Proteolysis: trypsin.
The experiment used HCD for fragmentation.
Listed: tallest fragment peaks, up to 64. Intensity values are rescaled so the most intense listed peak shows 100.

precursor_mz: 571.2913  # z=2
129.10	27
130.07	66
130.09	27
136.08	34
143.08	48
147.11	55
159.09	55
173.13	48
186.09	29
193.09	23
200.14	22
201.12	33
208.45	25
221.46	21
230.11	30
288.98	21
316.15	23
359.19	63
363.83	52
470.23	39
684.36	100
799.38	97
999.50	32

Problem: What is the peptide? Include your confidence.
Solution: AASIDPVEPDK [0.99]

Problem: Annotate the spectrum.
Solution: {"129.10": "y1-18", "130.09": "y1-17", "143.08": "b2", "147.11": "y1", "173.13": "SI-28 internal", "201.12": "SI internal", "230.11": "b3", "316.15": "SID internal", "359.19": "y3", "470.23": "y4-18", "684.36": "y6", "799.38": "y7", "999.50": "y9"}

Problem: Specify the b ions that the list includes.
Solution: b2 and b3.

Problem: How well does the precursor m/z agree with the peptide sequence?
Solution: The computed m/z is 571.2904; the error is therefore +1.6 ppm.

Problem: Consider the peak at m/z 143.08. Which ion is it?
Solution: m/z 143.08 = b2; the first 2 residues (AA), charge 1+.